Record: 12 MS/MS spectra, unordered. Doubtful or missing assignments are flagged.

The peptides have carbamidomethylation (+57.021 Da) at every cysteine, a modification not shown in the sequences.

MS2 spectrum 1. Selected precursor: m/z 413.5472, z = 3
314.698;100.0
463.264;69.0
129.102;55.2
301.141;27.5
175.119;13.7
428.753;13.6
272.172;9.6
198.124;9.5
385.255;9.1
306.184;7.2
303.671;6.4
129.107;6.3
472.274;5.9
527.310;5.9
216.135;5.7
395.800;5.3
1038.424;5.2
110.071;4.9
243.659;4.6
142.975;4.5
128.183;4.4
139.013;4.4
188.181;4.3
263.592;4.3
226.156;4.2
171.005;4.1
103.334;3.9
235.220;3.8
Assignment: SKS[Phospho]LDSRLPR
Estimated confidence: strong
Other possibilities: S[Phospho]KSLDSRLPR (very weak)
The peaks do not settle the modification site.
Precursor mass error: +1.4 ppm | Backbone bonds with an ion: 6 of 9 | Protein match: Cingulin (CGN, Q9P2M7)
Marked peaks under the best match:
314.698;100.0 "y5++"
463.264;69.0 "y8-H3PO4++"
129.102;55.2 "none"
301.141;27.5 "none"
175.119;13.7 "y1"
428.753;13.6 "y7++"
272.172;9.6 "y2"
198.124;9.5 "b2-H2O"
385.255;9.1 "y3"
306.184;7.2 "y5-NH3++"
303.671;6.4 "none"
129.107;6.3 "none"
472.274;5.9 "none"
527.310;5.9 "y9-H3PO4++"
216.135;5.7 "b2"
395.800;5.3 "none"
1038.424;5.2 "none"
110.071;4.9 "none"
243.659;4.6 "none"
142.975;4.5 "none"
128.183;4.4 "none"
139.013;4.4 "none"
188.181;4.3 "none"
263.592;4.3 "none"
226.156;4.2 "none"
171.005;4.1 "none"
103.334;3.9 "none"
235.220;3.8 "none"

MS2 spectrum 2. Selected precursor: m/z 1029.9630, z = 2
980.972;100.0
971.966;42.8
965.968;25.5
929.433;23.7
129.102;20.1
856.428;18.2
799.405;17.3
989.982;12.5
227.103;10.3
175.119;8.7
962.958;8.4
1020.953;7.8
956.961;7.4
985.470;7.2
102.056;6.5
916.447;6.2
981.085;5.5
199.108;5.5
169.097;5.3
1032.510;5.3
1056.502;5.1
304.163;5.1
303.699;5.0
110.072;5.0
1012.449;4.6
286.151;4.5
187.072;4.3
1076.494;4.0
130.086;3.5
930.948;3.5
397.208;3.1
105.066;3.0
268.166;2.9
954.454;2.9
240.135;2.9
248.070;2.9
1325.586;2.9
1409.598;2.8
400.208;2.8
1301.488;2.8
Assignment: unknown

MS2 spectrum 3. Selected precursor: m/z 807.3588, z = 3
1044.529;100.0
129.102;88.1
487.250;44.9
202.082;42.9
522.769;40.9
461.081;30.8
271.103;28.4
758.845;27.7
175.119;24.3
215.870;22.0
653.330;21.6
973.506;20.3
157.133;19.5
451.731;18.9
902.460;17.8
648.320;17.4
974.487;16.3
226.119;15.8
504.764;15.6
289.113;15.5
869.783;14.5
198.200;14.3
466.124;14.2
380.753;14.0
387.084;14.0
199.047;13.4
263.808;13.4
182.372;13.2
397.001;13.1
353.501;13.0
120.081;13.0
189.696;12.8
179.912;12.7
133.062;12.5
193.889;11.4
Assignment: unknown

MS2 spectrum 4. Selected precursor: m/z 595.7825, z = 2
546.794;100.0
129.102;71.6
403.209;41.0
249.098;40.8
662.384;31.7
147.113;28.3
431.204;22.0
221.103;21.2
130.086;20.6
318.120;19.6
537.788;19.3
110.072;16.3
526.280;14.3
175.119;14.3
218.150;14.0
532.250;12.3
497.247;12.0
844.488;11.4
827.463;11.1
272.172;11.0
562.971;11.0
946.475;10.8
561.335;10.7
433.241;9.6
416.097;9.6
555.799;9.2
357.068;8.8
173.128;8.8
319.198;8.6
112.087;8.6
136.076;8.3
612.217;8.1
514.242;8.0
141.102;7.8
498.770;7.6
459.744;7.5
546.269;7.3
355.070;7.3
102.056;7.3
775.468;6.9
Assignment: not identified

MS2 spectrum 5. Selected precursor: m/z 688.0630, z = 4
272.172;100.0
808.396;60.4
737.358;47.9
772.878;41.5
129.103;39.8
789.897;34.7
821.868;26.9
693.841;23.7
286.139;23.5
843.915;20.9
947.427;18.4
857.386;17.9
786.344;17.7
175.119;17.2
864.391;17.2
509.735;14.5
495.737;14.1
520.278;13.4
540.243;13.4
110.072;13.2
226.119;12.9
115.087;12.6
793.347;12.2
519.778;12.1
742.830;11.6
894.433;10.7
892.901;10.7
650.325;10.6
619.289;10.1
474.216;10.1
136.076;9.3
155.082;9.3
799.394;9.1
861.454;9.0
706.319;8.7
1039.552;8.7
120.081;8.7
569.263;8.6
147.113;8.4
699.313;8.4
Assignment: unassigned

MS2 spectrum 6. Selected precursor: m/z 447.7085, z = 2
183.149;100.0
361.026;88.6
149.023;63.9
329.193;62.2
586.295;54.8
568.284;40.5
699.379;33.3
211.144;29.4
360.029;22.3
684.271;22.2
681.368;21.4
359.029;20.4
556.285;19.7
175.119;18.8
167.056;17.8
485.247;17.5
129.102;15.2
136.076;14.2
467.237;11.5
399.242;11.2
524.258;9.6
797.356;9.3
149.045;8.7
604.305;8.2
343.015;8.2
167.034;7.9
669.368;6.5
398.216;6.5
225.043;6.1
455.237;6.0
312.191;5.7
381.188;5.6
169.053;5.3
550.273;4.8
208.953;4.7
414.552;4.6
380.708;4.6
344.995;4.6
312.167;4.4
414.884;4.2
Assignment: unknown

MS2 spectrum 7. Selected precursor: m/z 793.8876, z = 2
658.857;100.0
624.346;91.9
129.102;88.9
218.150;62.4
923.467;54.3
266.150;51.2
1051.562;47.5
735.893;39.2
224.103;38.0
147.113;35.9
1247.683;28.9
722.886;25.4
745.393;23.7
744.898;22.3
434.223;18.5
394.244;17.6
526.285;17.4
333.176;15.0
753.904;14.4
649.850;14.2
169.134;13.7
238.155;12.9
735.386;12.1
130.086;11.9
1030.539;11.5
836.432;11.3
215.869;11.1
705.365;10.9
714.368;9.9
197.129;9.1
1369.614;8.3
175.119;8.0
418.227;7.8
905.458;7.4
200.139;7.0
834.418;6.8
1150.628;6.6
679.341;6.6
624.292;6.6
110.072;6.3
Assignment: ATS[Phospho]PVKSTTSITDAK
Estimated confidence: strong
Precursor mass error: +0.4 ppm | Backbone bonds with an ion: 10 of 14 | Protein match: Anillin (ANLN, Q9NQW6)
Marked peaks:
658.857;100.0 "y13-H3PO4++"
624.346;91.9 "y12++"
129.102;88.9 "y1-H2O"
218.150;62.4 "y2"
923.467;54.3 "y9"
266.150;51.2 "none"
1051.562;47.5 "y10"
735.893;39.2 "none"
224.103;38.0 "none"
147.113;35.9 "y1"
1247.683;28.9 "y12"
722.886;25.4 "none"
745.393;23.7 "p-H3PO4++ isotope"
744.898;22.3 "p-H3PO4++"
434.223;18.5 "y4"
394.244;17.6 "none"
526.285;17.4 "y10++"
333.176;15.0 "y3"
753.904;14.4 "none"
649.850;14.2 "none"
169.134;13.7 "internal PV-CO"
238.155;12.9 "none"
735.386;12.1 "y7"
130.086;11.9 "y1-NH3"
1030.539;11.5 "none"
836.432;11.3 "y8"
215.869;11.1 "none"
705.365;10.9 "none"
714.368;9.9 "none"
197.129;9.1 "internal PV"
1369.614;8.3 "b13"
175.119;8.0 "none"
418.227;7.8 "internal KSTT"
905.458;7.4 "y9-H2O"
200.139;7.0 "y2-H2O"
834.418;6.8 "none"
1150.628;6.6 "y11"
679.341;6.6 "none"
624.292;6.6 "none"
110.072;6.3 "none"

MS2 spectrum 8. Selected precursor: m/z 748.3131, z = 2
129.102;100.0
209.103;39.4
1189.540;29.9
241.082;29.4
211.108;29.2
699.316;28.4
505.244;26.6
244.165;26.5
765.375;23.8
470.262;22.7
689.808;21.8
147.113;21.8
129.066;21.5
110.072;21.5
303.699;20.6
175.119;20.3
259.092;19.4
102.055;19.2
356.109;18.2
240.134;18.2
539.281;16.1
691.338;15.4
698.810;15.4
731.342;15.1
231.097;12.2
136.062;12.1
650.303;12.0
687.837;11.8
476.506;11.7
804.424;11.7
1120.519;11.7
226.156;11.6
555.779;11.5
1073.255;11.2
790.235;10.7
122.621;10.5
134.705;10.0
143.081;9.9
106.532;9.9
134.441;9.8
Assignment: not identified

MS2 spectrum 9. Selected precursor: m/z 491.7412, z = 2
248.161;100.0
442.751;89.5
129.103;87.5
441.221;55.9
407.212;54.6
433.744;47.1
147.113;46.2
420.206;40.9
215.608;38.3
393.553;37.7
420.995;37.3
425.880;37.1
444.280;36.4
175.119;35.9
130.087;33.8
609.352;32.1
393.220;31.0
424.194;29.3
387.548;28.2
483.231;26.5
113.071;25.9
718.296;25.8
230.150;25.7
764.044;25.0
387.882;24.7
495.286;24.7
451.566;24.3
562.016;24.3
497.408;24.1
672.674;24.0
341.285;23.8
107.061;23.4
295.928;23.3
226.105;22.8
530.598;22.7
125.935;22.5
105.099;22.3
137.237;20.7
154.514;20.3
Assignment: not identified

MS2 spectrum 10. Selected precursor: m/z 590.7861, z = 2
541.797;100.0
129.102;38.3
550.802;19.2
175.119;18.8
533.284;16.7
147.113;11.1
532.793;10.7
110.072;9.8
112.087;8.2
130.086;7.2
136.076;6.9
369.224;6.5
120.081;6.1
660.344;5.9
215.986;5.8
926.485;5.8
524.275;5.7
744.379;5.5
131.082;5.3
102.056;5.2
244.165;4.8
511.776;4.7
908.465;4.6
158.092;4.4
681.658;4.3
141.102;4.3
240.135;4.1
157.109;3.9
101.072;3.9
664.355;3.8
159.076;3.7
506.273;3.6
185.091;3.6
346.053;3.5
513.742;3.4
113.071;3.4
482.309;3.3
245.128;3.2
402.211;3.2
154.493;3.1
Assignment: no peptide assigned

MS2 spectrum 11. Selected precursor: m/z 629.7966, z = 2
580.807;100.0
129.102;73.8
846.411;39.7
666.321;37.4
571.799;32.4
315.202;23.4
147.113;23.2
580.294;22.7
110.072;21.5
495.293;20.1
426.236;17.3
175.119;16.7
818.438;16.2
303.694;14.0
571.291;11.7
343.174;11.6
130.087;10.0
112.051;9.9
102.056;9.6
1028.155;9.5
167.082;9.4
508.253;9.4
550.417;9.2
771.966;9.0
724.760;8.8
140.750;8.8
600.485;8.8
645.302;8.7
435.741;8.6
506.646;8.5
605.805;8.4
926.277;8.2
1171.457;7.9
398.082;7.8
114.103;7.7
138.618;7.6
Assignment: no confident match

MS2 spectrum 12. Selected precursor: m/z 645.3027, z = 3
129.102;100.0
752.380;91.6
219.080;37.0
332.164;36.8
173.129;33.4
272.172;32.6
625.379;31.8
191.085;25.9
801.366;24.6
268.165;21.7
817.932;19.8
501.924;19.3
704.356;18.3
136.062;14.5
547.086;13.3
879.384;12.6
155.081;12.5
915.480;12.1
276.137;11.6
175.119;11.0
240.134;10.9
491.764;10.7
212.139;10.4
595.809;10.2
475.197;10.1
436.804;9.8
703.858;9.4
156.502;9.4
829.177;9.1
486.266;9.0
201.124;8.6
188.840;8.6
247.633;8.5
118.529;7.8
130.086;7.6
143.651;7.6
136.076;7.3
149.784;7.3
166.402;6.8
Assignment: none found

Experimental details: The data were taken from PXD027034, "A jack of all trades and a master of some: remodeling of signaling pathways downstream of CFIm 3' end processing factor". Species of origin: Homo sapiens. The peptides were measured on Q Exactive HF.